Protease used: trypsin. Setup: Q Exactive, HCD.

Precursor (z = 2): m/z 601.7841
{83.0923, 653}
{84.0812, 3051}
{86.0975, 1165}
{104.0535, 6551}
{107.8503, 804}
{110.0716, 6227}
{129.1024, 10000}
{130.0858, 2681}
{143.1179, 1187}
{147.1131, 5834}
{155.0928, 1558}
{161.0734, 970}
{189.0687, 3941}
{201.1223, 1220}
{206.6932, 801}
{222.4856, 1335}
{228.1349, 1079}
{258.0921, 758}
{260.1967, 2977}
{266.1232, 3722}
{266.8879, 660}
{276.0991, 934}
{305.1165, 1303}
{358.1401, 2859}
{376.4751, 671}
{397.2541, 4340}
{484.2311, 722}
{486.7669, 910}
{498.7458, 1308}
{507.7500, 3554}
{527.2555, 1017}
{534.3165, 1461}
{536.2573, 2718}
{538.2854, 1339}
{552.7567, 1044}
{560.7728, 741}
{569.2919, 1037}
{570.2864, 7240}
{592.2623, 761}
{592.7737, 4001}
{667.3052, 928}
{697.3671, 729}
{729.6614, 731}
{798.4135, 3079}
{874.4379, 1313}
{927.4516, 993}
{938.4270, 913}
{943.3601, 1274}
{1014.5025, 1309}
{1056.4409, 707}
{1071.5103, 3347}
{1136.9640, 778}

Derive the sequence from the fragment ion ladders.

Given a precursor m/z of 601.7841 and a charge of 2+, the neutral mass equals 1201.554 Da.

The y series is read from the C-terminus and starts from water plus a proton (19.018):
y1 147.1131: +128.0953 = K
y2 260.1967: +113.0836 = L/I
y3 397.2541: +137.0574 = H
y4 534.3165: +137.0624 = H
y5 697.3671: +163.0506 = Y
y6 798.4135: +101.0464 = T
y7 927.4516: +129.0381 = E
y8 1014.5025: +87.0509 = S
y9 1071.5103: +57.0078 = G
Delta (MH+ - last y): 131.05 = M

From a start of one proton (1.007), the b ions read from the N-terminal end:
b2 189.0687: +188.0614 = possibly G + M, or S + T
b3 276.0991: +87.0304 = S
b(n) 943.3601: +667.2610 = unidentified residues
b(n) 1056.4409: +113.0808 = L/I
Spacing between the final b ion and MH+ minus water: 128.11 = K

Match: MGSETYHHLK, calculated mass 1201.555 Da. The masses do not tell L from I, so that choice is not read from the ladders.

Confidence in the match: 0.99
Ions assigned: y1-H2O at 129.1024, immonium M at 104.0535, immonium H at 110.0716, y1 at 147.1131, y3 at 397.2541, parent-H2O++ at 592.7737, b2 at 189.0687, y8++ at 507.7500, y9 at 1071.5103, y6 at 798.4135, immonium K-NH3 at 84.0812, y2 at 260.1967, y9++ at 536.2573, y1-NH3 at 130.0858, y4 at 534.3165, y8 at 1014.5025, y8-H2O++ at 498.7458, b8 at 943.3601, immonium L/I at 86.0975, y9-H2O++ at 527.2555, y7 at 927.4516, a2 at 161.0734, b3 at 276.0991, b3-H2O at 258.0921, y5 at 697.3671, b9 at 1056.4409